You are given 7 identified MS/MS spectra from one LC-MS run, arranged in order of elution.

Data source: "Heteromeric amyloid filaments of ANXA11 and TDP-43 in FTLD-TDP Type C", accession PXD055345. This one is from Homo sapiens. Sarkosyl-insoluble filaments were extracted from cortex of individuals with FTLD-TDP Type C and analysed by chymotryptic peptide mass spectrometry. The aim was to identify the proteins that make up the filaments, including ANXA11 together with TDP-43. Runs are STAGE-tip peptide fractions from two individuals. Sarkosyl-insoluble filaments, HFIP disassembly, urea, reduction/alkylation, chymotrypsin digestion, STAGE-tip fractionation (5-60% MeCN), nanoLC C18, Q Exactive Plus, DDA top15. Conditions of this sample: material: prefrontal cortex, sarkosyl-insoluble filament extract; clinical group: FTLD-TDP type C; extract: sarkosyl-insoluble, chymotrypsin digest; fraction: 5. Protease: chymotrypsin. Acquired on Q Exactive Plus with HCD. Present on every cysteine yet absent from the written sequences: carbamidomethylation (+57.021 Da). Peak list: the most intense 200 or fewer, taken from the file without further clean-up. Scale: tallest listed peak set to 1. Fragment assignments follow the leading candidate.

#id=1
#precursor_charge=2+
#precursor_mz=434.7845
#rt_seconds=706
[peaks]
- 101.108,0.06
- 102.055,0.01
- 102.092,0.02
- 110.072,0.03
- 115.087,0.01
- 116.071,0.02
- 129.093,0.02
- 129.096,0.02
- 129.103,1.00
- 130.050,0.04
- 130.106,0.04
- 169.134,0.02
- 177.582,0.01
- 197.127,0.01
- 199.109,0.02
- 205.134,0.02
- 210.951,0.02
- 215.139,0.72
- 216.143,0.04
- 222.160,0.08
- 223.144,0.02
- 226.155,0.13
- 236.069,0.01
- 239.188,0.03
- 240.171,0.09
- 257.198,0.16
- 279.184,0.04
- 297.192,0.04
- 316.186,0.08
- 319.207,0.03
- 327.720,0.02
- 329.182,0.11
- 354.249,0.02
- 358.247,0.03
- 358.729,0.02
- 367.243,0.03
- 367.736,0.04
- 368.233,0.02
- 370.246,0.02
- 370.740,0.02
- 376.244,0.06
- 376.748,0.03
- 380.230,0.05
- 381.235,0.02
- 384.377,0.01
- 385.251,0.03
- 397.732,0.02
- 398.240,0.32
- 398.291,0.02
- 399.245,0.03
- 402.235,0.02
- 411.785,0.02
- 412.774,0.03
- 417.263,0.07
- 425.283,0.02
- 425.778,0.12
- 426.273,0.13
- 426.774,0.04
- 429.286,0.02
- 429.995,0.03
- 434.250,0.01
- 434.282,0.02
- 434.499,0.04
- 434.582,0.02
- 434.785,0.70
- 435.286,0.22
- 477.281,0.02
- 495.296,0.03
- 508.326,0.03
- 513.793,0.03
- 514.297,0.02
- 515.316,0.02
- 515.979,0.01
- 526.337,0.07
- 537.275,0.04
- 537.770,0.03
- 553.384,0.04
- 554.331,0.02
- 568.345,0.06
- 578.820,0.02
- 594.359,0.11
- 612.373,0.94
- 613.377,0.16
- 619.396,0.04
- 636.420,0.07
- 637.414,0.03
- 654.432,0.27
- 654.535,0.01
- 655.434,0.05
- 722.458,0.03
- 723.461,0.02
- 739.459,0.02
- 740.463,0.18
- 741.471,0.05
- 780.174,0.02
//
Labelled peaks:
y2	215.139
y3	316.186
y5	515.316
y6	612.373
y7	740.463
y7++	370.740
b2	257.198
b3	354.249
b5	553.384
b6	654.432
b6++	327.720
b7++	376.244
y2-H2O	197.127
y6-H2O	594.359
y7-H2O	722.458
b2-H2O	239.188
b2-NH3	240.171
b6-H2O	636.420
b6-NH3	637.414
b6-NH3++	319.207
b7-H2O++	367.243
b7-NH3++	367.736
a1	101.108
precursor-H2O++	425.778
precursor-NH3++	426.273
precursor++	434.785
int. TP	199.109
int. KP	226.155
int. PKA	297.192
int. PKAT	398.240
int. PKATP	495.296
y2 iso1	216.143
b7++ iso1	376.748
int. PKAT iso1	399.245
precursor-NH3++ iso1	426.774
precursor++ iso1	435.286
y6 iso1	613.377
b6 iso1	655.434
y7-H2O iso1	723.461
y7 iso1	741.471
Best hit: KKPKATPV (prob. 90%)

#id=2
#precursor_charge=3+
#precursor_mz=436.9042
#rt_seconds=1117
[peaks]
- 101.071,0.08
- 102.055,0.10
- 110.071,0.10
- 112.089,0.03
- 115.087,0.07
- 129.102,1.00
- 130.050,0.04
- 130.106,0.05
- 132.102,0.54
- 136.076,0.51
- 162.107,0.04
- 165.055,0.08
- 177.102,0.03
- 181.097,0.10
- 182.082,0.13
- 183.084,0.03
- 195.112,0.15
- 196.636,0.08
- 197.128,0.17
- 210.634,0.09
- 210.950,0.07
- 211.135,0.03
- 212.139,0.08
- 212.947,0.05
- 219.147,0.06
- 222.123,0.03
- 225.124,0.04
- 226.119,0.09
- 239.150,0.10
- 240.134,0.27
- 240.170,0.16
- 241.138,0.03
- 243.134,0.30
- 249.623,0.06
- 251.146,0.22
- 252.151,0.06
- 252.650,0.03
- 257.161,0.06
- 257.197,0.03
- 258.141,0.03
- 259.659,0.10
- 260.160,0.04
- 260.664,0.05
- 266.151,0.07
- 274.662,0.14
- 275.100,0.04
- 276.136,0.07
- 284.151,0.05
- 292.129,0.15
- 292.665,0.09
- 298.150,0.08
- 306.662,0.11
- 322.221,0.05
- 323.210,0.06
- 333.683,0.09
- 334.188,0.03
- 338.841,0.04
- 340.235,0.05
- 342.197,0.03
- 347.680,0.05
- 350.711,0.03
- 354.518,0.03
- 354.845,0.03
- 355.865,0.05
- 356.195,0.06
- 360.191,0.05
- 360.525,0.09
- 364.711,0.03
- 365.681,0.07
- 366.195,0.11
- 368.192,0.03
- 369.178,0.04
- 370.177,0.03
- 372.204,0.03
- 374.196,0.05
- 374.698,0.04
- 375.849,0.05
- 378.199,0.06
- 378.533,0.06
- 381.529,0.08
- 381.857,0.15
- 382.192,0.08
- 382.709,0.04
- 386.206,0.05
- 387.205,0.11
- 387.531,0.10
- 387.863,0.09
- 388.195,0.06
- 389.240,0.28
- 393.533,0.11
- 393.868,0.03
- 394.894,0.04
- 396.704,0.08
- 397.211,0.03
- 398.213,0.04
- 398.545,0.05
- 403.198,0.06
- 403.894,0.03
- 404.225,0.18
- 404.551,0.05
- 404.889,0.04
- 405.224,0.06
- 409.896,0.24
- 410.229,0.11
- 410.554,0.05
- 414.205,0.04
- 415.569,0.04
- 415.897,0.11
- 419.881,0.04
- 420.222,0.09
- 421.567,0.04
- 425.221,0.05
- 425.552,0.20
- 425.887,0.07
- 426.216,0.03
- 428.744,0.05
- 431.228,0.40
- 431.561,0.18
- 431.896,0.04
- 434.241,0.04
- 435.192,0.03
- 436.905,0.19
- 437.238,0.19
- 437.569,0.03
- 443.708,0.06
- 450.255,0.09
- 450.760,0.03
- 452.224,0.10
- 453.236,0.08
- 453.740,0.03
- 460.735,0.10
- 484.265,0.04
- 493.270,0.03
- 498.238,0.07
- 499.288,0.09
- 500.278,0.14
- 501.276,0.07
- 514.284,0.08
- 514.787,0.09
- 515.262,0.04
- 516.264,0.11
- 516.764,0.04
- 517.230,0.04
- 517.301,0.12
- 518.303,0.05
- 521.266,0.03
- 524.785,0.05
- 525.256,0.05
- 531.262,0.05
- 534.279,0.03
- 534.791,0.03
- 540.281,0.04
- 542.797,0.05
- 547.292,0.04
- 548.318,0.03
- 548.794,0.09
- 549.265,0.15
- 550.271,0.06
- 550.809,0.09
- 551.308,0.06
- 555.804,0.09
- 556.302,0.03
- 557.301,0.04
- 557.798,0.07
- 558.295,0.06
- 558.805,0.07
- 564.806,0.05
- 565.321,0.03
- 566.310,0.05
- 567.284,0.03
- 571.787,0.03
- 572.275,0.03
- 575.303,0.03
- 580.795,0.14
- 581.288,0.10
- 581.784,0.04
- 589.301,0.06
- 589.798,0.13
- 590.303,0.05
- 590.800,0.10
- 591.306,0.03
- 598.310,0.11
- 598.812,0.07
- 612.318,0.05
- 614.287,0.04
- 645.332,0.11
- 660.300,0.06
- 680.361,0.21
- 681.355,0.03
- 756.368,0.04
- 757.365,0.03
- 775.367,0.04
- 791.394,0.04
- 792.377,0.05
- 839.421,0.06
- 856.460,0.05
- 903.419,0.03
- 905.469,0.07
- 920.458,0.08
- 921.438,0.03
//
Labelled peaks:
y1	132.102
y3	389.240
y4	517.301
y5	680.361
y7	905.469
y7++	453.236
b2	257.197
b2++	129.102
b3	404.225
b4++	251.146
b6++	396.704
b7	920.458
b7++	460.735
b8++	524.785
b9++	589.301
y2-H2O	243.134
y4-H2O	499.288
y4-NH3	500.278
y6-NH3	791.394
b2-NH3	240.170
b3-CH4SO	340.235
b3-NH3	387.205
b4-NH3	484.265
b5-NH3	612.318
b5-NH3++	306.662
b6-NH3	775.367
b7-CH4SO	856.460
b7-NH3++	452.224
b8-NH3++	516.264
b9-NH3++	580.795
precursor-CH4SO+++	415.569
precursor-NH3+++	431.228
precursor+++	436.905
int. PQ	226.119
int. QK	257.161
int. KM[Oxidation]	276.136
int. QY	292.129
int. YQK	420.222
int. YQKE	549.265
int. PQYQK	645.332
imm(Q)	101.071
imm(E)	102.055
imm(Y)	136.076
precursor-NH3+++ iso1	431.561
precursor-NH3+++ iso2	431.896
precursor+++ iso1	437.238
precursor+++ iso2	437.569
y7++ iso1	453.740
b8-NH3++ iso1	516.764
y4 iso1	518.303
int. YQKE iso1	550.271
Best hit: KKM[Oxidation]PQYQKEL (prob. 99%)

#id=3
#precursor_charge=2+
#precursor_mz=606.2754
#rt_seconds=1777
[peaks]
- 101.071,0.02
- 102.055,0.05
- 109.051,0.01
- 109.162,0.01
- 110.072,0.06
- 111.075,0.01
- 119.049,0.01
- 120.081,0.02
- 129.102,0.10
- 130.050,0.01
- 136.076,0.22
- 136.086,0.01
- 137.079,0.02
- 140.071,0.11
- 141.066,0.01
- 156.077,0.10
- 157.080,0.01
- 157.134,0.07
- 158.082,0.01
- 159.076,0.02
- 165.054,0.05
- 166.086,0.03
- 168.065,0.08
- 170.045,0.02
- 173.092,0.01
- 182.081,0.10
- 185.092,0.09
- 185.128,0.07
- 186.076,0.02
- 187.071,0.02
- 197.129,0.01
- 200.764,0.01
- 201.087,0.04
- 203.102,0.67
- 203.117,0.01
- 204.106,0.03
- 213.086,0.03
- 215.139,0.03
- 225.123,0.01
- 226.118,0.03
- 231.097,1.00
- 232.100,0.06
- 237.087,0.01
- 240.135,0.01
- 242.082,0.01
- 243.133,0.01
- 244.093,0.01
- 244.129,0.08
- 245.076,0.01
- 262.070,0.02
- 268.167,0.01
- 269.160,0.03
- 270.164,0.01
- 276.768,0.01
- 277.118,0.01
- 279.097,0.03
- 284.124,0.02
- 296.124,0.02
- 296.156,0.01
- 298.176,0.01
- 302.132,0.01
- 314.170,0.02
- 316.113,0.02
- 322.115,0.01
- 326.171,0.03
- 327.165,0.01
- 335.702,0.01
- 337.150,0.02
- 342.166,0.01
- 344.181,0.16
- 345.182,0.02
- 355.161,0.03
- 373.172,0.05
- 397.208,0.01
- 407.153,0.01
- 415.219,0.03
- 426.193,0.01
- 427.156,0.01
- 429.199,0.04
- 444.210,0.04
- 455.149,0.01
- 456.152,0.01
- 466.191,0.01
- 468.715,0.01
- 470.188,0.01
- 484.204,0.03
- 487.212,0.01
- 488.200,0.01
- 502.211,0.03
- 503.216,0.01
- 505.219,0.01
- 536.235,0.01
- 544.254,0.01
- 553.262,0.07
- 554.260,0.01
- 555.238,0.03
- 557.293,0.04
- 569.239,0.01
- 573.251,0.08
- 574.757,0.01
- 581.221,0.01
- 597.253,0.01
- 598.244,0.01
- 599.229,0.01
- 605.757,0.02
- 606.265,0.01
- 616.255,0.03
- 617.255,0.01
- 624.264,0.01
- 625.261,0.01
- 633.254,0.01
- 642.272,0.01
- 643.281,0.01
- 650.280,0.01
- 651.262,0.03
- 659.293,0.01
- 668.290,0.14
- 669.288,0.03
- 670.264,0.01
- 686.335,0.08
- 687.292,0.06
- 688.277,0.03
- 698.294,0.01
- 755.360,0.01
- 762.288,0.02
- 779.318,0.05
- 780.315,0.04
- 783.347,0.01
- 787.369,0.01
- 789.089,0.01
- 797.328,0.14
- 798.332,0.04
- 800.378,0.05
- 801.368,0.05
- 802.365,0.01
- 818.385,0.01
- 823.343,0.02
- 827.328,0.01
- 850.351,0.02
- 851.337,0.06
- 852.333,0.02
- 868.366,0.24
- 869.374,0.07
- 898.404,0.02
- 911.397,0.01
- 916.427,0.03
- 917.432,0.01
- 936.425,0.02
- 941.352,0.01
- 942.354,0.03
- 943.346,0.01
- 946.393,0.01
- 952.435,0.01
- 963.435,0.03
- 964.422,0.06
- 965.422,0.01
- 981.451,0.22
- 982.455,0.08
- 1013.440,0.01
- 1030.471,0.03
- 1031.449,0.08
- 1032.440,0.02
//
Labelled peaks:
y1	182.081
y2	296.124
y4	553.262
y5	668.290
y6	797.328
y7	868.366
y8	981.451
b2	231.097
b3	344.181
b4	415.219
b6	659.293
b8	916.427
b9	1030.471
y2-NH3	279.097
y3-H2O	407.153
y4-NH3	536.235
y5-H2O	650.280
y5-NH3	651.262
y6-H2O	779.318
y7-H2O	850.351
y7-NH3	851.337
y8-H2O	963.435
y8-NH3	964.422
b2-H2O	213.086
b3-H2O	326.171
b4-H2O	397.208
b9-NH3	1013.440
a2	203.102
int. LA-CO	157.134
int. AE-CO	173.092
int. LA	185.128
int. AE	201.087
int. EL-CO	215.139
int. EL-H2O	225.123
int. EL	243.133
int. EN	244.093
int. DK	244.129
int. ED	245.076
int. ELA	314.170
int. AED	316.113
int. EDK-H2O	355.161
int. EDK	373.172
int. LAED	429.199
int. AEDK	444.210
int. DKEN	487.212
int. EDKE	502.211
imm(E)	102.055
imm(Y)	136.076
imm(Y) iso1	137.079
a2 iso1	204.106
b2 iso1	232.100
b3 iso1	345.182
int. EDKE iso1	503.216
y4 iso1	554.260
y5 iso1	669.288
y6-H2O iso1	780.315
y6 iso1	798.332
y7-NH3 iso1	852.333
y7 iso1	869.374
b8 iso1	917.432
y8-NH3 iso1	965.422
y8 iso1	982.455
Best hit: TELAEDKENY (prob. 99%)

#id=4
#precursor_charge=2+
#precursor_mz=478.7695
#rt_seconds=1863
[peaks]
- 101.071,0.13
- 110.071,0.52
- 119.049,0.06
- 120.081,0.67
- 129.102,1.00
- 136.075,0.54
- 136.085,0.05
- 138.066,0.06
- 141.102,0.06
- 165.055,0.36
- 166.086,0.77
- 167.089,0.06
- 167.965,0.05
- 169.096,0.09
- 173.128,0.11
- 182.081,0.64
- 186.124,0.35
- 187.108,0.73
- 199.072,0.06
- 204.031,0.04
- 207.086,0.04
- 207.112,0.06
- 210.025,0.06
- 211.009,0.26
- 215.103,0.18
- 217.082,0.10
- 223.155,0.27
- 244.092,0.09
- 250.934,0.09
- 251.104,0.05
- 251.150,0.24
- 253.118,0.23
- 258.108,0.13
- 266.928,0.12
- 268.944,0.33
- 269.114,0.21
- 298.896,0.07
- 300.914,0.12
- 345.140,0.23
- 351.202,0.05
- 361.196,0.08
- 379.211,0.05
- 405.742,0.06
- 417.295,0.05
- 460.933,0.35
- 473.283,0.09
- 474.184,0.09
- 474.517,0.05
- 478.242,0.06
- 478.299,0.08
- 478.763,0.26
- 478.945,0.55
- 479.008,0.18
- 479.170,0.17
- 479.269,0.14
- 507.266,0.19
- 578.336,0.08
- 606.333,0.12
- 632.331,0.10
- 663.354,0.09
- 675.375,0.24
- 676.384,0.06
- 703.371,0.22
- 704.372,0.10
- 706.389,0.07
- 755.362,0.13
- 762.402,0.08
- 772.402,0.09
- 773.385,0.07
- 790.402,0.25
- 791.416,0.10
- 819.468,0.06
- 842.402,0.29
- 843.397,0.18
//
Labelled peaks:
y1	166.086
y3	351.202
y5	578.336
y6	706.389
y7	819.468
b2	251.150
b3	379.211
b4	507.266
b5	606.333
b6	663.354
b3-H2O	361.196
a2	223.155
a4	479.269
imm(Q)	101.071
imm(H)	110.071
imm(F)	120.081
y1 iso1	167.089
Best hit: HIQQVGKF (prob. 99%)

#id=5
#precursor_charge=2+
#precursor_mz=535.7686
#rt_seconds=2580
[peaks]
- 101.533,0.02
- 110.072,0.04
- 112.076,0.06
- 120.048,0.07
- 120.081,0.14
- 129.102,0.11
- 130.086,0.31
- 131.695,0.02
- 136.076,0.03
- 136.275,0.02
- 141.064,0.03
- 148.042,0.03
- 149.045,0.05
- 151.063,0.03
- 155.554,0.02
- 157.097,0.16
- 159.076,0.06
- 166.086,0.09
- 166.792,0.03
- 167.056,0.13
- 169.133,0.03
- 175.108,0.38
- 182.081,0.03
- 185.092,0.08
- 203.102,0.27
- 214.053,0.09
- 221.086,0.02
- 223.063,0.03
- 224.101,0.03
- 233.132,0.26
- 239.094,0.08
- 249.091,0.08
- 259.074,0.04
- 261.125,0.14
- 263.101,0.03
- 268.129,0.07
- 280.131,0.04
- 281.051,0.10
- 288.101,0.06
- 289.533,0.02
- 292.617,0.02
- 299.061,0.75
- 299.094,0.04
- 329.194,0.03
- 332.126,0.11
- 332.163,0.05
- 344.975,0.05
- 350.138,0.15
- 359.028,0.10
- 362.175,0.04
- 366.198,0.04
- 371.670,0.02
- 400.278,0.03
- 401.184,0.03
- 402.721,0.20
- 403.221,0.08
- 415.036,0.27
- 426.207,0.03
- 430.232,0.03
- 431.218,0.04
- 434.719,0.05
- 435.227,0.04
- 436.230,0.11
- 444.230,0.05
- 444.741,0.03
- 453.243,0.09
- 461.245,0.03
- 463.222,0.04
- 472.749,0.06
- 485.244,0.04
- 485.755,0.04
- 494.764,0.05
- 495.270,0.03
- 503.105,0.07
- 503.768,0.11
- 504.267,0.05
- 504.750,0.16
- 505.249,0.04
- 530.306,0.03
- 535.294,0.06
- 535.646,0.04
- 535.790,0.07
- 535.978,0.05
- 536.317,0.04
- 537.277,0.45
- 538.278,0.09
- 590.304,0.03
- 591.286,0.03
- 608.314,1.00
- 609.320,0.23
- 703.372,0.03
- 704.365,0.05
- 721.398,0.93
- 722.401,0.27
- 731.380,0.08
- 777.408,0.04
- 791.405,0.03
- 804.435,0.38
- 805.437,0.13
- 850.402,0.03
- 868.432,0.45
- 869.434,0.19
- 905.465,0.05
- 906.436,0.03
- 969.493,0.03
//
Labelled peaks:
y1	166.086
y2	280.131
y3	436.230
y5	608.314
y6	721.398
y7	868.432
y7++	434.719
y8++	485.244
b2	203.102
b3	350.138
b4	463.222
b7	791.405
y2-NH3	263.101
y5-H2O	590.304
y5-NH3	591.286
y6-NH3	704.365
y7-CH4SO	804.435
y7-CH4SO++	402.721
y7-NH3++	426.207
y8-CH4SO++	453.243
b2-H2O	185.092
b3-H2O	332.126
a2	175.108
a4	435.227
precursor-CH4SO++	503.768
int. M[Oxidation]L-CO	233.132
int. TM[Oxidation]	249.091
int. M[Oxidation]L	261.125
int. ATR	329.194
int. M[Oxidation]LA	332.163
int. TM[Oxidation]L	362.175
imm(F)	120.081
y7-CH4SO++ iso1	403.221
precursor-CH4SO++ iso1	504.267
y5 iso1	609.320
y6 iso1	722.401
y7-CH4SO iso1	805.437
y7 iso1	869.434
Best hit: TTM[Oxidation]LATRNF (prob. 99%)

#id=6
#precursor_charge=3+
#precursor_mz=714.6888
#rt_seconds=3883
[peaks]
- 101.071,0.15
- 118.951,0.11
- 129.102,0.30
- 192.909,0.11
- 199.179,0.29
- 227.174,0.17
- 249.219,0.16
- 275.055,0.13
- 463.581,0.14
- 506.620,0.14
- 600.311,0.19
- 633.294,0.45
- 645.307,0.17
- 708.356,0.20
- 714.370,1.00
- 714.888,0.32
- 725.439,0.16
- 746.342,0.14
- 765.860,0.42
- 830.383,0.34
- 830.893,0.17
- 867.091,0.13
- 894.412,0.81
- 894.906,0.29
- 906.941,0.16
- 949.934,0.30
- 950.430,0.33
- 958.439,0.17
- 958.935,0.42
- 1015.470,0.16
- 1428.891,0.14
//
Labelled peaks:
y10++	600.311
y12++	708.356
y13++	765.860
y14++	830.383
y15++	894.412
y16++	958.439
b2	227.174
y16-NH3++	949.934
a2	199.179
imm(Q)	101.071
y15++ iso1	894.906
y16-NH3++ iso1	950.430
Best hit: ILQQEDTDRPSISSNRPW (prob. 90%)

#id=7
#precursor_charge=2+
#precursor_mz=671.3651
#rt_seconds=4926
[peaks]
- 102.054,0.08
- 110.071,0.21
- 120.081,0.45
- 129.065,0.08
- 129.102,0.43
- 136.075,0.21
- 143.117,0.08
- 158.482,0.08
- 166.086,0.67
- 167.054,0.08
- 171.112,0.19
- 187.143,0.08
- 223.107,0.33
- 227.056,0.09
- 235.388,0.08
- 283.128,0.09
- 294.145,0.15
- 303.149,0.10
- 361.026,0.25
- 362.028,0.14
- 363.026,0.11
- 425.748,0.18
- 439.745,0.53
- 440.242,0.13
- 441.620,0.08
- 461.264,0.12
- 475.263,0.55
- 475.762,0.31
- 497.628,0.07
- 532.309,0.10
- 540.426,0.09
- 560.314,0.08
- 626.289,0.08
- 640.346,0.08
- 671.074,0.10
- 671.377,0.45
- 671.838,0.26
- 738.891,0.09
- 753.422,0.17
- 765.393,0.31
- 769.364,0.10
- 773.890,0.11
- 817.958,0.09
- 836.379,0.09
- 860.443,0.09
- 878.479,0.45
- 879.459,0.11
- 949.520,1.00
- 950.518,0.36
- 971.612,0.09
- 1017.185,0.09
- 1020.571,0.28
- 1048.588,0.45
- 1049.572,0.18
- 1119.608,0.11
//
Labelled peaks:
y1	166.086
y2	223.107
y3	294.145
b8	765.393
b9	878.479
b9++	439.745
b10	949.520
b10++	475.263
b11	1048.588
b12++	560.314
int. AG	129.065
int. AV-CO	143.117
int. AV	171.112
imm(F)	120.081
b10++ iso1	475.762
b10 iso1	950.518
Best hit: SQGPRPAAIAVAGF (prob. 90%)